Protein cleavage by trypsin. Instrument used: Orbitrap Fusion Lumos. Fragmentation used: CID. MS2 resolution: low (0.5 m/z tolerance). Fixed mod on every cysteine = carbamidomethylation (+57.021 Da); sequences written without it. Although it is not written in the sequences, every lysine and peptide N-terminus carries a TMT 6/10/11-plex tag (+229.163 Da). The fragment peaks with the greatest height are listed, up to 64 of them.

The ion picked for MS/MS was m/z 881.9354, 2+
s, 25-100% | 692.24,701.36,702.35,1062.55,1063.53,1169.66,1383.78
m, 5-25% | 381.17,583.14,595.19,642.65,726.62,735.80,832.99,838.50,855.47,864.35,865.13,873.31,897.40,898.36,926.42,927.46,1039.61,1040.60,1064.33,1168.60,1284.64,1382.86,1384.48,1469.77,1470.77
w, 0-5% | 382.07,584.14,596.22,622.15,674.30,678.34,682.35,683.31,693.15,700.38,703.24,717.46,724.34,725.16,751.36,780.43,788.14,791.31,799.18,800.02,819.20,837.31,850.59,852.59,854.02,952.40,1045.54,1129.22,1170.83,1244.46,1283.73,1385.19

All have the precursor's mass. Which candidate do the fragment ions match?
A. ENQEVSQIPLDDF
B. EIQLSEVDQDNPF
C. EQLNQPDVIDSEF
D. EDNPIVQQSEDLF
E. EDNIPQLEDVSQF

E, EDNIPQLEDVSQF. b and y ions matched in the spectrum: 0 for A, 1 for B, 1 for C, 1 for D and 12 for E.

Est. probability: 99%
Peak identities: {"y3": 381.17, "y5": 595.19, "y6": 724.34, "y7": 837.31, "y9": 1062.55, "b4": 701.36, "b6": 926.42, "b7": 1039.61, "b8": 1168.60, "b9": 1283.73, "b10": 1382.86, "b11": 1469.77, "y9-NH3": 1045.54, "b4-H2O": 683.31, "b5-H2O": 780.43, "y3 M+1": 382.07, "b4 M+1": 702.35}